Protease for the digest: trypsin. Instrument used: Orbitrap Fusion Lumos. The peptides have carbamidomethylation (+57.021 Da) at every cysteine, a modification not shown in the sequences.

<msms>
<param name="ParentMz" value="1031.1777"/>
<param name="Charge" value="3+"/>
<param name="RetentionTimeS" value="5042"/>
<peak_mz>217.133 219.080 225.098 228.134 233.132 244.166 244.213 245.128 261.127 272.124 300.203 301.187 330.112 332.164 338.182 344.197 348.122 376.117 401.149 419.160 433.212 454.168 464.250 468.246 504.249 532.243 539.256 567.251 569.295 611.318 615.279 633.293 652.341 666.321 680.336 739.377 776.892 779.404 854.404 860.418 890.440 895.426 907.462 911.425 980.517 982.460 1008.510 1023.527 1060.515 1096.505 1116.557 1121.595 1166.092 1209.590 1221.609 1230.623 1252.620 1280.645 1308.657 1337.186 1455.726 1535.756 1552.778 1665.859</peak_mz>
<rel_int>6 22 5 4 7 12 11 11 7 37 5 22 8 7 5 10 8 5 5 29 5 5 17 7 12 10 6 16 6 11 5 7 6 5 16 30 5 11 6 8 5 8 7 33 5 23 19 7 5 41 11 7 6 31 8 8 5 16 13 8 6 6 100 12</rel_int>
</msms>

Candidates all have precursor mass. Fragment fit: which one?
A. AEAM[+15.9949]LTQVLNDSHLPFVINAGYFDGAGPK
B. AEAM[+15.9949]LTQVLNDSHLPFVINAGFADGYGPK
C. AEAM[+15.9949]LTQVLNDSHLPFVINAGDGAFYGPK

Option C.

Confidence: confident, 99%
Ion assignments: y2 at 244.166; y3 at 301.187; y4 at 464.250; y5 at 611.318; y7 at 739.377; y8 at 854.404; y9 at 911.425; y10 at 982.460; y11 at 1096.505; y12 at 1209.590; y13 at 1308.657; y14 at 1455.726; y15 at 1552.778; y15++ at 776.892; y16 at 1665.859; y21++ at 1116.557; y22++ at 1166.092; y24++ at 1280.645; y25++ at 1337.186; b3 at 272.124; b4 at 419.160; b5 at 532.243; b6 at 633.293; b8 at 860.418; y15-NH3 at 1535.756; y23-NH3++ at 1221.609; b4-H2O at 401.149; b5-CH4SO at 468.246; b6-CH4SO at 569.295; b6-H2O at 615.279; a5 at 504.249; internal PF-CO at 217.133; internal AM[+15.9949] at 219.080; internal SH at 225.098; internal QV at 228.134; internal M[+15.9949]L-CO at 233.132; internal PF at 245.128; internal M[+15.9949]L at 261.127; internal EAM[+15.9949]-H2O at 330.112; internal AM[+15.9949]L at 332.164; internal SHL at 338.182; internal PFV at 344.197; internal EAM[+15.9949] at 348.122; internal AM[+15.9949]LT at 433.212; internal NDSH at 454.168